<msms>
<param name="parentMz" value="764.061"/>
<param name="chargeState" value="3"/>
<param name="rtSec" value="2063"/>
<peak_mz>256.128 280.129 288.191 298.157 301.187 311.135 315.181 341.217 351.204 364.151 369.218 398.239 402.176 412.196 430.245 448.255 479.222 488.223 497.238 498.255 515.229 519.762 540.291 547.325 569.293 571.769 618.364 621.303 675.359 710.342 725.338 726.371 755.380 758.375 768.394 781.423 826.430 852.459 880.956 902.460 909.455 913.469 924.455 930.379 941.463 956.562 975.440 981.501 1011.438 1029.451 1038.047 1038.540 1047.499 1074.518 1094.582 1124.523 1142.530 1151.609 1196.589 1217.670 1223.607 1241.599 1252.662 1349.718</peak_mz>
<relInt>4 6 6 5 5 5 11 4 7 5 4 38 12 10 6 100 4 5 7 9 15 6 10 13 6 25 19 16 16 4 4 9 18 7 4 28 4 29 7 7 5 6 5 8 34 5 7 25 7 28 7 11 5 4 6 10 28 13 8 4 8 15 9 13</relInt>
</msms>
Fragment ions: 448.255: y4, 941.463: b7, 852.459: y8, 781.423: y7, 981.501: y9, 618.364: y6, 755.380: b6, 675.359: y13(2+), 1151.609: y11, 547.325: y5, 1349.718: y13, 402.176: b3, 315.181: int. WK, 1038.540: y18(2+) 13C, 412.196: int. PQW, 540.291: int. QWKP, 498.255: int. PTGLE, 1252.662: y12, 1196.589: b10, 1038.047: y18(2+), 758.375: p-17(3+), 351.204: y3, 880.956: y16(2+), 1094.582: y10, 913.469: a7, 430.245: y4-18, 519.762: b8(2+), 569.293: int. PTGLEA, 364.151: int. EAY, 768.394: y14(2+), 256.128: int. PTG
Ranked matches: {"SQWKPQWPTGLEAYAVPFGK": "99%"}
Mods: none; Calculated monoisotopic mass: 2289.1582 Da; Matched intensity: 59%; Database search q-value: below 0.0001; From protein: 2-oxoisovalerate dehydrogenase complex, E1 component, beta subunit (MXAN_4565, Q1D3P0); Location: 199-218; Organism: Myxococcus xanthus; Order taken from the database: S1-Q2, P5-Q6, F18-K20
Looks chimeric with: EAQSVNEGDVLVVLG (2+, m/z 764.90): 288.191: y3, 930.379: b9, 1029.451: b10, 1142.530: b11, 1241.599: b12

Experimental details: The sample comes from Myxococcus xanthus DK 1622. Conditions of this sample: strain: DK1622 background; material: cells. Protease for the digest: trypsin. Fragmentation: HCD; instrument: Orbitrap Exploris 480.